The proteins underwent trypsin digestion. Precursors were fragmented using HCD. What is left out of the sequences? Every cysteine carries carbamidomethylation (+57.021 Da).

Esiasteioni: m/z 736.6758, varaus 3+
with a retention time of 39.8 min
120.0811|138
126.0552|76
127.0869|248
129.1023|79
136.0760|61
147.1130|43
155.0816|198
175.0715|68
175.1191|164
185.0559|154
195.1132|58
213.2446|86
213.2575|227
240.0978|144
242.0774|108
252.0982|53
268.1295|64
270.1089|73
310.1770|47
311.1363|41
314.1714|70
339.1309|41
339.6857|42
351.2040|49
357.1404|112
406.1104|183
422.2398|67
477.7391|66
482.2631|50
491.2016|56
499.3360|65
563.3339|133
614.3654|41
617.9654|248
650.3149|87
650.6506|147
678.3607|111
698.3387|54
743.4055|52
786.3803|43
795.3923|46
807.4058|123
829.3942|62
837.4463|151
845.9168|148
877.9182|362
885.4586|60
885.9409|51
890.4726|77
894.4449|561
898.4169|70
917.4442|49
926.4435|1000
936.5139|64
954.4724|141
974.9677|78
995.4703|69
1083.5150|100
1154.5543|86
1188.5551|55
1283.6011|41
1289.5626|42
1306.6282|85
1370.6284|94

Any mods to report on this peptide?
Yes, it carries oxidation on M18.

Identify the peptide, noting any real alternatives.
DSGPPPSTVSEAEFEDIM[+15.9949]KR - almost certain

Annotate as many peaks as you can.
175.1191: y1 | 563.3339: y4 | 678.3607: y5 | 339.6857: y5++ | 807.4058: y6 | 954.4724: y7 | 477.7391: y7++ | 1083.5150: y8 | 1154.5543: y9 | 1283.6011: y10 | 1370.6284: y11 | 829.3942: y14++ | 877.9182: y15++ | 926.4435: y16++ | 974.9677: y17++ | 650.3149: y17+++ | 698.3387: y19+++ | 357.1404: b4 | 499.3360: y4-CH4SO | 614.3654: y5-CH4SO | 743.4055: y6-CH4SO | 890.4726: y7-CH4SO | 1306.6282: y11-CH4SO | 845.9168: y15-CH4SO++ | 894.4449: y16-CH4SO++ | 917.4442: y16-H2O++ | 185.0559: b2-H2O | 242.0774: b3-H2O | 339.1309: b4-H2O | 175.0715: a2 | 127.0869: internal GP-CO | 155.0816: internal GP | 195.1132: internal PP | 482.2631: internal PPSTV | 120.0811: imm F | 650.6506: y17+++ 13C